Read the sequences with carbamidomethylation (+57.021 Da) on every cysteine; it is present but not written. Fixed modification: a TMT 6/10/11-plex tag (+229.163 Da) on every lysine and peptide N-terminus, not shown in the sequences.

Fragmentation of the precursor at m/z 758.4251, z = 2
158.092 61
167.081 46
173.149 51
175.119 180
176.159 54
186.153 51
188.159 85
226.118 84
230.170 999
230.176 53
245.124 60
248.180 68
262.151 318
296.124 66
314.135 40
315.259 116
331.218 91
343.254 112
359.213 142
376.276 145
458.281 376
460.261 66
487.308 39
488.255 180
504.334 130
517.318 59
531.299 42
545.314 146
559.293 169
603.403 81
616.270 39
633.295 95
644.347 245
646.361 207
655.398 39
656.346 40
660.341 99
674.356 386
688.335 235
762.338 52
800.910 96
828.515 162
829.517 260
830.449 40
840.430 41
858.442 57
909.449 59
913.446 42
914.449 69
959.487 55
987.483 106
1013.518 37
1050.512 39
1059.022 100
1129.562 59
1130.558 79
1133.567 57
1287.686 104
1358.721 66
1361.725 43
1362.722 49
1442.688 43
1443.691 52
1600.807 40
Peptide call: EEAEPQVQK (0.99)
PTMs: only the fixed ones
Calculated monoisotopic mass: 1514.8346 Da
Matched intensity: 36%
Bond coverage: 7 of 8
Precursor neutral mass: 1514.836 Da
Order not shown by the fragments: P5-Q6
Labelled peaks: 376.276 is y1, 504.334 is y2, 603.403 is y3, 828.515 is y5, 359.213 is b1, 488.255 is b2, 559.293 is b3, 688.335 is b4, 913.446 is b6, 487.308 is y2-NH3, 331.218 is a1, 460.261 is a2, 531.299 is a3, 660.341 is a4, 230.170 is tag ion

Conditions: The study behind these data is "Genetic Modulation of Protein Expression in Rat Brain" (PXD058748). Sample origin: Rattus norvegicus. The sample: material: whole brain. Digestion enzyme: trypsin. Instrument: Orbitrap Fusion, HCD.